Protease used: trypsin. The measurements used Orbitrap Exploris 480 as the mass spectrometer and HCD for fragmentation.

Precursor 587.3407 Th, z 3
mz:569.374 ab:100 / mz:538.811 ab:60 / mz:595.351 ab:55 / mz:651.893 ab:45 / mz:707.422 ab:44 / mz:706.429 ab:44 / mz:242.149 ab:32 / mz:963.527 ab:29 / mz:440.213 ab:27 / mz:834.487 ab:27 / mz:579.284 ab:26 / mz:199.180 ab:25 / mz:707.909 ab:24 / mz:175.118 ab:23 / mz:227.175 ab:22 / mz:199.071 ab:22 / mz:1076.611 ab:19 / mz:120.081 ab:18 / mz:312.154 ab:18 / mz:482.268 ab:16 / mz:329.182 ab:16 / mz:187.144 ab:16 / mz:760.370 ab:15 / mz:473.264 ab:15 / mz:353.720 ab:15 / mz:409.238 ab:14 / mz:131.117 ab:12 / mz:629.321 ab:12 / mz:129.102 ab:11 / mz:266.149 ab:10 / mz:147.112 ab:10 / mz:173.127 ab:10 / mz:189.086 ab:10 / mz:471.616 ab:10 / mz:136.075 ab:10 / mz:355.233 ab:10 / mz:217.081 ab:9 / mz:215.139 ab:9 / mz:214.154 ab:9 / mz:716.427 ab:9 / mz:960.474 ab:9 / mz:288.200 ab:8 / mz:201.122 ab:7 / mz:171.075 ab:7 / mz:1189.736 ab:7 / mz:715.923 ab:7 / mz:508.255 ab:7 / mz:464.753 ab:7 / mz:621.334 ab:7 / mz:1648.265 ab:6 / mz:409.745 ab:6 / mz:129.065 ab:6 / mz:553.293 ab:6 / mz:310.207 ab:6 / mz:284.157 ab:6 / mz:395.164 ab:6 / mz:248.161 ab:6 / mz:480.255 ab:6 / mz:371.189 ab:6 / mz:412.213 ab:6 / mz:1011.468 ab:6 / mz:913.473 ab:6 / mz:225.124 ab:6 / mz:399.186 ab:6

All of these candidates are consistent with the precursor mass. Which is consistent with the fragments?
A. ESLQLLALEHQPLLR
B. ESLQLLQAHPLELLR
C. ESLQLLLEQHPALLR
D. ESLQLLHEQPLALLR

Candidate C.

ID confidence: secure
Labelled peaks: y1 at 175.118, y2 at 288.200, y5 at 569.374, y6 at 706.429, y6++ at 353.720, y7 at 834.487, y8 at 963.527, y8++ at 482.268, y9 at 1076.611, y9++ at 538.811, y10++ at 595.351, y11++ at 651.893, y12++ at 715.923, b2 at 217.081, y7-NH3++ at 409.238, y8-H2O++ at 473.264, b2-H2O at 199.071, b3-H2O at 312.154, b4-H2O at 440.213, b5-H2O at 553.293, a2 at 189.086, int(SL-CO) at 173.127, int(LL-CO) at 199.180, int(SL) at 201.122, int(LQ-CO) at 214.154, int(LL) at 227.175, int(LQ) at 242.149, int(SLQ) at 329.182, int(LQL) at 355.233, int(LEQ) at 371.189, int(EQH) at 395.164, y12++ 13C at 716.427